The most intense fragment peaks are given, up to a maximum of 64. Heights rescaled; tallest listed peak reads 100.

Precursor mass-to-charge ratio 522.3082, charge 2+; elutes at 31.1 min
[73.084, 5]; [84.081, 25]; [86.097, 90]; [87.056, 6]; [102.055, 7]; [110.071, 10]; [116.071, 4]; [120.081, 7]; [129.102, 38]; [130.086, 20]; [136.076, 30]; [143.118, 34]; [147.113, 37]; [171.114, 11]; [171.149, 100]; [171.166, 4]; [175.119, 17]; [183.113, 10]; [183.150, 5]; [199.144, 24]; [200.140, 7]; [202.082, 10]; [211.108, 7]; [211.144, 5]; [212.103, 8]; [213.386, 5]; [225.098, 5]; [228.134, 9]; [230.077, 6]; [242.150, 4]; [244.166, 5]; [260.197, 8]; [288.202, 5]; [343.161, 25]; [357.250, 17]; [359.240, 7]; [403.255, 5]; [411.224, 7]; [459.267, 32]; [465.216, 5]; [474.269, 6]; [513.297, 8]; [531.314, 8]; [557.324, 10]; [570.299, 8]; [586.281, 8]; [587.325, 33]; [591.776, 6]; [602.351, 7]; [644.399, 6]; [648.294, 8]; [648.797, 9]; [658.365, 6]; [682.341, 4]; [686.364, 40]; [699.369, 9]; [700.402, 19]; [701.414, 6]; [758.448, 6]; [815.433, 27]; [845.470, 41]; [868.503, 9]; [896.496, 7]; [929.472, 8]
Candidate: VVSNIQE(+14.02)IK
ID confidence: 90%
Modifications: methylation on E7; Formula: C46H82N12O15; Explained intensity: 43%; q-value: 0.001
Assignments: 84.08 (imm(K-17)); 86.10 (imm(L/I)); 87.06 (imm(N)); 129.10 (y1-18); 130.09 (y1-17); 147.11 (y1); 171.15 (a2); 199.14 (b2); 260.20 (y2); 403.26 (y3); 531.31 (y4); 644.40 (y5); 758.45 (y6); 845.47 (y7)

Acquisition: Sample organism: Maribacter sp. MAR_2009_72. The digesting enzyme was trypsin. The instrument in this experiment was Q Exactive HF; ions were fragmented by HCD.